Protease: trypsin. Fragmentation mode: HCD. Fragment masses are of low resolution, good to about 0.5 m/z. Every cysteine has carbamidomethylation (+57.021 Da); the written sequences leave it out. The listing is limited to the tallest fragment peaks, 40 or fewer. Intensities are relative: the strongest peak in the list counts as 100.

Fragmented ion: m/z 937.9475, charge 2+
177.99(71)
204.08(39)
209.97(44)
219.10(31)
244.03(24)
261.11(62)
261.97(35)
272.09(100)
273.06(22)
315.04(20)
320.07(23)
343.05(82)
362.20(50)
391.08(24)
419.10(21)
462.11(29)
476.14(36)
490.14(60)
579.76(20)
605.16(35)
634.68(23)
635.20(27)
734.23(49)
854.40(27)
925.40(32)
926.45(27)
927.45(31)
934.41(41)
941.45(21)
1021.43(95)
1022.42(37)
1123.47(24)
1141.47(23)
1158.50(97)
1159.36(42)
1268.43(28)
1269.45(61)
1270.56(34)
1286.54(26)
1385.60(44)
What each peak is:
204.08 → y2+
244.03 → a3+ or y3-NH3+
261.11 → y3+
272.09 → b3+
315.04 → a4+
343.05 → b4+
362.20 → y4+
462.11 → a5+
476.14 → y5+
490.14 → b5+
579.76 → y11++
605.16 → y6+
634.68 → y12-H2O++
734.23 → y7+
854.40 → b8+
934.41 → y9+
941.45 → b9+
1021.43 → y10+
1022.42 → y10+ M+1
1123.47 → b11-H2O+
1141.47 → b11+
1158.50 → y11+
1159.36 → y11+ M+1
1286.54 → y12+
1385.60 → y13+
Sequences that fit:
1. GDVAFVQHSTVEENTGGK (confidence 99%)
Modifications: none
Molecular formula: C79H123N23O30
Mass error: -0.1 ppm
Cleavages seen: 13 of 17
Observed mass: 1873.880 Da
Residues whose order the peaks leave open: G1-V3, T10-V11, G17-K18